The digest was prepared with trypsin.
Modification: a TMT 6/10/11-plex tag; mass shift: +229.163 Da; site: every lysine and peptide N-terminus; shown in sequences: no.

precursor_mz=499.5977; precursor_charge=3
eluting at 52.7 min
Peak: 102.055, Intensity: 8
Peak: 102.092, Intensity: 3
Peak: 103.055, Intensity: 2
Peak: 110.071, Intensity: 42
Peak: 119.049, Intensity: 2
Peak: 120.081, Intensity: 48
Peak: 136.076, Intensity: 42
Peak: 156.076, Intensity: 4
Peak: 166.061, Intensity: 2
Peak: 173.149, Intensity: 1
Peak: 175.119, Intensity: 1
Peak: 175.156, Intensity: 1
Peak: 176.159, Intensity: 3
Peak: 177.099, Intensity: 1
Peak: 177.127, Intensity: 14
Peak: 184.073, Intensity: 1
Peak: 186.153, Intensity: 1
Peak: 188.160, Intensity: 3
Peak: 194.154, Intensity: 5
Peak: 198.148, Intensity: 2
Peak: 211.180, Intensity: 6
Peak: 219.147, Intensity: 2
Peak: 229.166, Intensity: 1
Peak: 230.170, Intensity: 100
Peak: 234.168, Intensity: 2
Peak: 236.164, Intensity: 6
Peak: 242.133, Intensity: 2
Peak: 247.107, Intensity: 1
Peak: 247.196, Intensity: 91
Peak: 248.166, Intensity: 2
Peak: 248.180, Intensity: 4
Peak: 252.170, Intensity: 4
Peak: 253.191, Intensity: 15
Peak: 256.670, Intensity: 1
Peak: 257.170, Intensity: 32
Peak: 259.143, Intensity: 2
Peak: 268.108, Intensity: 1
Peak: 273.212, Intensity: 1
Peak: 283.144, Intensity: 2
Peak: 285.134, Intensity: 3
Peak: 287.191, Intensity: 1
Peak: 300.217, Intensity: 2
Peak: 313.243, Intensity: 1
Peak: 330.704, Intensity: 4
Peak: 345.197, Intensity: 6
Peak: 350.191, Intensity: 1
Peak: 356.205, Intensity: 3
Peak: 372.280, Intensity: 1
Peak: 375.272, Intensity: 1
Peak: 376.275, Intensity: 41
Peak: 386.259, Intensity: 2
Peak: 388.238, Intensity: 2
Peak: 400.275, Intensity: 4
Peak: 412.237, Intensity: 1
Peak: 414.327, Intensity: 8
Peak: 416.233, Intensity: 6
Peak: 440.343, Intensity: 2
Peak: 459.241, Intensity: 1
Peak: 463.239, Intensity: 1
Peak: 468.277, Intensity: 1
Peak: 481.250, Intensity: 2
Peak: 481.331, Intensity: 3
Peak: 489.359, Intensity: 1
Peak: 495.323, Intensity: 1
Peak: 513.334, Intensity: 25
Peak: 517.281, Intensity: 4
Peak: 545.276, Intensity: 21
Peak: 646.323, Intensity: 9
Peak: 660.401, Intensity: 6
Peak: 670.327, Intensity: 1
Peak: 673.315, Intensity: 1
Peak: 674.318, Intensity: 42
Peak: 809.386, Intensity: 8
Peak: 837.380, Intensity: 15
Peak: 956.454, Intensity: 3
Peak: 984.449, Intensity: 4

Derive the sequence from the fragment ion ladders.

The precursor at m/z 499.5977, charge 3+, has a neutral mass of 1495.771 Da.

y series, C-terminal end first, starting from the mass of water plus a proton (19.018):
y1 376.275: +357.257 = K(+229.16)
y2 513.334: +137.059 = H
y3 660.401: +147.067 = F
Step from the final y ion to the whole peptide (MH+): 836.38 = a gap, left open

b series, reading in from the N-terminus, initial value a proton (1.007):
b1 345.197: +344.190 = perhaps D, after taking off the terminal +229.16
b2 416.233: +71.036 = A
b3 545.276: +129.043 = E
b4 674.318: +129.042 = E
b5 837.380: +163.062 = Y
b6 984.449: +147.069 = F
Delta (MH+ - H2O - last b): 494.32 = a gap, perhaps H + K(+229.16)

From these steps alone: [gap 344.190]AEEYFHK.

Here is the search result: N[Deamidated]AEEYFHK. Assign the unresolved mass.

344.190 Da is [TMT6plex]-N[Deamidated], whose residues add up to 344.190.
Calculated mass 1495.771 Da; observed 1495.771 Da.

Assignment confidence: 99%
Fragment annotation: {"376.275": "y1", "513.334": "y2", "257.170": "y2++", "660.401": "y3", "330.704": "y3++", "412.237": "y4++", "345.197": "b1", "416.233": "b2", "545.276": "b3", "674.318": "b4", "837.380": "b5", "984.449": "b6", "495.323": "y2-H2O", "388.238": "a2", "517.281": "a3", "646.323": "a4", "809.386": "a5", "956.454": "a6", "285.134": "int(FH)", "102.055": "E immonium", "110.071": "H immonium", "120.081": "F immonium", "136.076": "Y immonium", "230.170": "whole tag"}